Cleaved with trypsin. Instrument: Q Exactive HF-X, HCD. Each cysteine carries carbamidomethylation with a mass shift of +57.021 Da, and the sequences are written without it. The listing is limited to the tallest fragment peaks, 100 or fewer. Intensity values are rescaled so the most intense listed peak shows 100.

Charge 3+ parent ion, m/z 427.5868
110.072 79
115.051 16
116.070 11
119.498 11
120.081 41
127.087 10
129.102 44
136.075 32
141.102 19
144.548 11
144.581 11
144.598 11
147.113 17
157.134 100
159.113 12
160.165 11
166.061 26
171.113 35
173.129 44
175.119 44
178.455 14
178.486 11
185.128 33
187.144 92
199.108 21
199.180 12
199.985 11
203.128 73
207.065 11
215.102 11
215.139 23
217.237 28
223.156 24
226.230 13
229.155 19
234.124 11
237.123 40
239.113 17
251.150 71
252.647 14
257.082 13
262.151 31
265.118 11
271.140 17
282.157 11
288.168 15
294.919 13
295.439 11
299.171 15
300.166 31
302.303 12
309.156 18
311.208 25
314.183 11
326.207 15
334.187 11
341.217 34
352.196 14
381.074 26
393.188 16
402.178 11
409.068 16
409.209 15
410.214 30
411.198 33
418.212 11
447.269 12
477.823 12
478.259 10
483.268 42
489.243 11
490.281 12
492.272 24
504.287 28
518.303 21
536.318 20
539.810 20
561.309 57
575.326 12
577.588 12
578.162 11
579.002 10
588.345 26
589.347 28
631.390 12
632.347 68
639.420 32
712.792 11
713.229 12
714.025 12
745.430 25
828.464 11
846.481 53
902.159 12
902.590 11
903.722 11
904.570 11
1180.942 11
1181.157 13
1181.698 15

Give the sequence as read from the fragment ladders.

With a charge of 3+, the precursor at m/z 427.5868 amounts to 1279.739 Da as a neutral molecule.

The y-ion series, read from the C-terminus, with a start of 19.018 (water plus a proton):
y1 175.119: +156.101 = R
y2 262.151: +87.032 = S
y? 504.287: +242.136 = a gap, perhaps E + L/I, or K + N
y? 561.309: +57.022 = G
y? 632.347: +71.038 = A
y? 745.430: +113.083 = L/I
y? 846.481: +101.051 = T
From the last y ion up to MH+: 434.26 = a gap (residues unknown)

b series from the N-terminal end, starting value H+ (1.007):
b2 185.128: +184.121 = a gap, perhaps A + L/I
b? 536.318: +351.190 = a gap (residues unknown)

Between the cleavages of b 185.128 and y 846.481, by the precursor mass: 250.14 = a gap, perhaps H + L/I

That gives <184.121><250.14>TLAG<242.136>SR; these steps do not settle the rest. Any L could be I.

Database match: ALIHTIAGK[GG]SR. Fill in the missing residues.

AL weighs 184.121, for the gap of 184.121.
IH weighs 250.143, for the gap of 250.14.
K[GG] weighs 242.138, for the gap of 242.136.
Peptide mass: 1279.736 Da (calculated).

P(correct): 99%
Peak annotations:
- 175.119: y1
- 262.151: y2
- 504.287: y3
- 252.647: y3(2+)
- 561.309: y4
- 632.347: y5
- 745.430: y6
- 846.481: y7
- 492.272: y8(2+)
- 185.128: b2
- 536.318: b5
- 828.464: y7-18
- 483.268: y8-18(2+)
- 539.810: y9-18(2+)
- 518.303: b5-18
- 631.390: b6-18
- 157.134: a2
- 334.187: int(IHT-18)
- 352.196: int(IHT)
- 110.072: Imm-H